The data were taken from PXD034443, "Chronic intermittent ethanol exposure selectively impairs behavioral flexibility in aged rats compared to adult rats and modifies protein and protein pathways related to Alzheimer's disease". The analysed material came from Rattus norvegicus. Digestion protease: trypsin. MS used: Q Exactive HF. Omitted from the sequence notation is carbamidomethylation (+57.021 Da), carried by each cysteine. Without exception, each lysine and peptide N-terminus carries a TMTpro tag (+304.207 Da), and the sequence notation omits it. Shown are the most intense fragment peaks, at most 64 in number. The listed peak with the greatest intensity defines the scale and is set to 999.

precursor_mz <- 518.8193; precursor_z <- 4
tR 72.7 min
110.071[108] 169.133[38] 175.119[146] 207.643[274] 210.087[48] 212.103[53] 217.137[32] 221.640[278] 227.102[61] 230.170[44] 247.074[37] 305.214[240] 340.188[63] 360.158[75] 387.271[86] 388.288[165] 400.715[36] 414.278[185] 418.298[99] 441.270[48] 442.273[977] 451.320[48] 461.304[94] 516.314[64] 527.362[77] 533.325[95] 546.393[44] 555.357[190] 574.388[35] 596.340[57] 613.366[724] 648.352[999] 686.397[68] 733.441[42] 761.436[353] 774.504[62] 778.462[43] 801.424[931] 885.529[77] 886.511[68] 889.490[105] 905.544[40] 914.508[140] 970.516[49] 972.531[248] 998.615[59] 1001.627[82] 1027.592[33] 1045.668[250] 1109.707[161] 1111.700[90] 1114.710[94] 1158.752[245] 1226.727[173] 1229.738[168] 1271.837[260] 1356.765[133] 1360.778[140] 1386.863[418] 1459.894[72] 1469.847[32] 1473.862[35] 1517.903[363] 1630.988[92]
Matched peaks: 175.119 -> y1 +R, 387.271 -> y3 +LV, 516.314 -> y4 +E, 613.366 -> y5 +P, 1045.668 -> y6 +K, 1158.752 -> y7 +L, 1271.837 -> y8 +L, 1386.863 -> y9 +D, 1517.903 -> y10 +M, 1630.988 -> y11 +L, 442.273 -> b1 +H, 221.640 -> b1²⁺, 555.357 -> b2 +L, 686.397 -> b3 +M, 801.424 -> b4 +D, 914.508 -> b5 +L, 1027.592 -> b6 +L, 1459.894 -> b7 +K, 596.340 -> y5-NH3, 414.278 -> a1, 527.362 -> a2, 886.511 -> a5, 227.102 -> int. PE, 247.074 -> int. MD, 340.188 -> int. PEL, 360.158 -> int. LMD, 546.393 -> int. LK, 774.504 -> int. DLLK, 110.071 -> H immonium, 305.214 -> tag ion
Leading candidate: HLMDLLKPELVR
Confidence: 99%
PTMs: only the fixed ones; Calculated mass: 2071.2473 Da; Precursor error: +0.4 ppm; Cleavages seen: 10 of 11; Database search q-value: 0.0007; Source protein: Tubulin gamma complex component 3 (Tubgcp3, A0A8I6GLP6); Protein's organism: Rattus norvegicus